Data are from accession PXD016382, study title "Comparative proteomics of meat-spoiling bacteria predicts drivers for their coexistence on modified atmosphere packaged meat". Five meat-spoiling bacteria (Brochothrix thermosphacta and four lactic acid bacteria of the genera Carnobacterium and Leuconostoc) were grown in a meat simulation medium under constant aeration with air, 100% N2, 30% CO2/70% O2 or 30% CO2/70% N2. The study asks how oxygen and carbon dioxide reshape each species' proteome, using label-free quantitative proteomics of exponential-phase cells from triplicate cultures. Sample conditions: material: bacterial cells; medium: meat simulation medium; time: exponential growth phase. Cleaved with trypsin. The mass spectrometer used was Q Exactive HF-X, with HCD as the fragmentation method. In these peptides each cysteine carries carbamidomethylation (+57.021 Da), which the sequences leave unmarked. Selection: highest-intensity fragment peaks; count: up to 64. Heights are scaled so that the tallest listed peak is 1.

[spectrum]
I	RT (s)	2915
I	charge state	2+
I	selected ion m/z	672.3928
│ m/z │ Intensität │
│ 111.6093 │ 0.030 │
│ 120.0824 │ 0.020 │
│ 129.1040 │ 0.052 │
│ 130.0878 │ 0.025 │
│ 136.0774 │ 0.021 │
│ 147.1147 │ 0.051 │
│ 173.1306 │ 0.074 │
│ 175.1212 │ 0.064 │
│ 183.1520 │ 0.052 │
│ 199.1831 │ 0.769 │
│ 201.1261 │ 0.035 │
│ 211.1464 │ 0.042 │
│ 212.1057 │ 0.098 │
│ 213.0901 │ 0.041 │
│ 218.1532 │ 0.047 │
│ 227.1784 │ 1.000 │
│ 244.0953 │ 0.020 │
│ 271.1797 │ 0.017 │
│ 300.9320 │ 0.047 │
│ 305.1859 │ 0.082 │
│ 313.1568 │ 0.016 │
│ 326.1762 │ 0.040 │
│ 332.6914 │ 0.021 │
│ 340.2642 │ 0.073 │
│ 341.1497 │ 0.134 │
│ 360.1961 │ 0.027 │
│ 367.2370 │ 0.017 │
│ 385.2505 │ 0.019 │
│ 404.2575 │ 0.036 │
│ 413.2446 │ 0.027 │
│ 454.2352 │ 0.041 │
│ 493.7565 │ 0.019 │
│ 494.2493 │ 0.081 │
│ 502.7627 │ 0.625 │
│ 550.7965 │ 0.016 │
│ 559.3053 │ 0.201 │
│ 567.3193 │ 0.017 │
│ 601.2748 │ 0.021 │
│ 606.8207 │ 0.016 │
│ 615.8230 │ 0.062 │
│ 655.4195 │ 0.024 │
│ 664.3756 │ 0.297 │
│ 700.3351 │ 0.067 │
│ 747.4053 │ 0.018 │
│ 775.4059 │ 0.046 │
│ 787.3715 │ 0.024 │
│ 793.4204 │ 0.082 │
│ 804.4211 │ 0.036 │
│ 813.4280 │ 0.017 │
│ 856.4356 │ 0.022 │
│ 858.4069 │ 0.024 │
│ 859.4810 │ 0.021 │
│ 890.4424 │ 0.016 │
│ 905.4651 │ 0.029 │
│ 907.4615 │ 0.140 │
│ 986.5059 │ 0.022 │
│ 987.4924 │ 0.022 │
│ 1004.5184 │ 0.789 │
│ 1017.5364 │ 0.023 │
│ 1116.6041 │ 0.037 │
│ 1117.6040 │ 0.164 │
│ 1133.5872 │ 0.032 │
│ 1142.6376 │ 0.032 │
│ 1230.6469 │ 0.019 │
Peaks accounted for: 147.1147 -> y1, 218.1532 -> y2, 305.1859 -> y3, 404.2575 -> y4, 567.3193 -> y5, 664.3756 -> y6, 332.6914 -> y6 2+, 793.4204 -> y7, 907.4615 -> y8, 454.2352 -> y8 2+, 1004.5184 -> y9, 502.7627 -> y9 2+, 1117.6040 -> y10, 559.3053 -> y10 2+, 227.1784 -> b2, 340.2642 -> b3, 129.1040 -> y1-H2O, 130.0878 -> y1-NH3, 201.1261 -> y2-NH3, 775.4059 -> y7-H2O, 890.4424 -> y8-NH3, 986.5059 -> y9-H2O, 987.4924 -> y9-NH3, 493.7565 -> y9-H2O 2+, 494.2493 -> y9-NH3 2+, 550.7965 -> y10-NH3 2+, 199.1831 -> a2, 212.1057 -> int PN, 244.0953 -> int NE, 341.1497 -> int PNE, 360.1961 -> int PYV, 700.3351 -> int PNEPYV, 136.0774 -> Y immonium
Candidate peptides:
* LILPNEPYVSAK 99%
PTMs: none
Molecular formula: C63H102N14O18
Monoisotopic mass: 1342.7497 Da
Intensity explained: 84%
Source protein: Pyruvate carboxylase (CKN69_11185, A0A7Z8CXJ8)
Protein positions: 497-508
Taxon: Carnobacterium divergens
Precursor neutral mass: 1342.771 Da
Order taken from the database: none
Probably mixed in: IPDLTGLSEAEAK/2 at m/z 672.36, with 211.1464 -> b2, 326.1762 -> b3, 804.4211 -> y8, 905.4651 -> y9, 1133.5872 -> y11